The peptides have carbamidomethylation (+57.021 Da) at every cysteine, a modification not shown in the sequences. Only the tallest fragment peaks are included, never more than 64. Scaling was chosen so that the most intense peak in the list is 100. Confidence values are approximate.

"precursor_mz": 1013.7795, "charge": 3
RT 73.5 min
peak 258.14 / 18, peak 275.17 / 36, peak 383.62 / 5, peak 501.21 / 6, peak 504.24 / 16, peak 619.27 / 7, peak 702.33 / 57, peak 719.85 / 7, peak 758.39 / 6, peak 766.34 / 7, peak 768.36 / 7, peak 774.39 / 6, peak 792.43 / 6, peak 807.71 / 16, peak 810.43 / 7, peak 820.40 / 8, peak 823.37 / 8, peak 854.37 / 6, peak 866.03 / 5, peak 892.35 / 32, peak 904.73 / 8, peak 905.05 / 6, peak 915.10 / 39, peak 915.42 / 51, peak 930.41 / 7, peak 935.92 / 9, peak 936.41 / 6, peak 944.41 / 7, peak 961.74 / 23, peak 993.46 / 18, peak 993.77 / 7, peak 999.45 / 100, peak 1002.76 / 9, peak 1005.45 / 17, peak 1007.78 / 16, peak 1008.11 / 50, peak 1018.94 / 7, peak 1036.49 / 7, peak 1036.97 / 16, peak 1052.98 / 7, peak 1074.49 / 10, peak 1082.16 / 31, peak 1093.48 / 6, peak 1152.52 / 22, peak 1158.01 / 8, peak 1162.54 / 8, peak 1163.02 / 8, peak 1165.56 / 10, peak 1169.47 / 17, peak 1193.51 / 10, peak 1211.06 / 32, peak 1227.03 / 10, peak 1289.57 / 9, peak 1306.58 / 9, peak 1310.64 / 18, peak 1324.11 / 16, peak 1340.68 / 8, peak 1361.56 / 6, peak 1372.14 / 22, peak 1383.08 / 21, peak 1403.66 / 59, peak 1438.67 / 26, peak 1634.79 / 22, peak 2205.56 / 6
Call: [Carbamyl]-IGDVCHENSNPLENQHFIGSEDNDQK (confidence 90%)
Monoisotopic mass: 3038.3061 Da
Precursor mass error: +3.5 ppm
Explained intensity: 31%
Species: Homo sapiens
Neutral mass: 3038.317 Da
Order not fixed by the main ion series: G2-H6, N8-N10, P11-E13, N14-Q15, G19-E21, N23-D24, Q25-K26
Ion assignments: y2-NH3 258.14; y2 275.17; y4 504.24; y5 619.27; y13 2+ 766.34; y8 892.35; y16 2+ 935.92; b16 2+ 944.41; y25 3+ 961.74; y9 1005.45; prec-H2O 3+ 1007.78; prec-NH3 3+ 1008.11; b18 2+ 1074.49; y19 2+ 1093.48; y10 1152.52; y20 2+ 1158.01; b10 1169.47; y11 1289.57; b24 2+ 1383.08

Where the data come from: The sample material stems from Homo sapiens. Experimental condition: strain: U2OS; treatment: untreated; time: 0 h; extract: His10-SUMO-2 conjugate purification (denaturing). Cleavage enzyme: trypsin. How were the ions fragmented? By HCD.